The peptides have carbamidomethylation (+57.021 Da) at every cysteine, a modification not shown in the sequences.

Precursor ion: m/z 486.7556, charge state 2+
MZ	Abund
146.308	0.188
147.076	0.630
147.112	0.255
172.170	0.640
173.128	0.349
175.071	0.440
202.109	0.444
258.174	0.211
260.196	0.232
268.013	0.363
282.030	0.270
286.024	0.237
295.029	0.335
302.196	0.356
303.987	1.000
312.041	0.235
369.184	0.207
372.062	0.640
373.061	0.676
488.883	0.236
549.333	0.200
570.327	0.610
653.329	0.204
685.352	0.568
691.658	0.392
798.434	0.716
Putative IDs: {"SSLDFYLK": "99%"}
Chemical formula: C46H69N9O14
Theoretical neutral mass: 971.4964 Da
Explained intensity: 32%
Measured neutral mass: 971.497 Da
Residues whose order the peaks leave open: F5-Y6
Identified fragments:
mz,ion
147.076,a2
147.112,y1
175.071,b2
260.196,y2
570.327,y4
685.352,y5
798.434,y6

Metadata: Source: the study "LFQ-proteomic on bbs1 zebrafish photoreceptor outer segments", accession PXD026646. The sample was obtained from Danio rerio. Conditions of this sample: material: photoreceptor outer segments (retina); genotype: bbs1 knockout; time: adult, 5 months; extract: sucrose gradient enriched outer segments. The proteins had been digested by trypsin. Measured on Q Exactive HF (HCD).